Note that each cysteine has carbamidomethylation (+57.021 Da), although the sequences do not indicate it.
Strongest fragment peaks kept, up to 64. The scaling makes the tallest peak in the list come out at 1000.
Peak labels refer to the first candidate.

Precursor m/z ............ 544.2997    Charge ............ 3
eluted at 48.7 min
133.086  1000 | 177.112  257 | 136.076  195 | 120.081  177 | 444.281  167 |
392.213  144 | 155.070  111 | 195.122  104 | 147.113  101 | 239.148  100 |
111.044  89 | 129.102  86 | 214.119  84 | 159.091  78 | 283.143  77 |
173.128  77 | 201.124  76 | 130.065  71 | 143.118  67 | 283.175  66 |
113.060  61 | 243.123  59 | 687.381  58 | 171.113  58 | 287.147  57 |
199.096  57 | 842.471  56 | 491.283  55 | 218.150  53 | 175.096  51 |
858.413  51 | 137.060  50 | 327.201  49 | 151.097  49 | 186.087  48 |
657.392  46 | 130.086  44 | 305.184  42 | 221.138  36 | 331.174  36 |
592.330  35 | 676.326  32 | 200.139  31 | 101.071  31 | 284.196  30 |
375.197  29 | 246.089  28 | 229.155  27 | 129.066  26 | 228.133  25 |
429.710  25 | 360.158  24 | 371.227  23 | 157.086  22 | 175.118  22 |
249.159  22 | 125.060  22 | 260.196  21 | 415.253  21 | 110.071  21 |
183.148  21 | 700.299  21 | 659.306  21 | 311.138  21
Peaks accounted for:
mz,ion
147.11,y1 +K
260.20,y2 +L
444.28,y4 +PS
657.39,y6 +NV
842.47,y8 +GQ
214.12,b2 +VN
327.20,b3 +L
676.33,b6 +GEY
129.10,y1-H2O
130.09,y1-NH3
659.31,b6-NH3
101.07,immonium Q
136.08,immonium Y
Peptide matches: {"VNLGEYIGQNVPSLK": 0.99}
Modified residues: none
Calculated mass: 1629.8726 Da
Protein match: Amidase 1 (AMI1, Q9FR37)
Protein positions: 241-255
Taxon: Arabidopsis thaliana
Measured neutral mass: 1629.877 Da
Order not fixed by the main ion series: V1-N2, G4-Y6, G8-Q9, N10-V11, P12-S13

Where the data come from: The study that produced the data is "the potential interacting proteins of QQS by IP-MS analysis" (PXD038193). This one is from Arabidopsis thaliana. Experimental condition: material: anthers; time: flower stage 12-15; genotype: QQS overexpression (35S:QQS-Flag); extract: anti-FLAG immunoprecipitation. Digested with trypsin. Tandem mass spectra were obtained on LTQ by means of HCD fragmentation.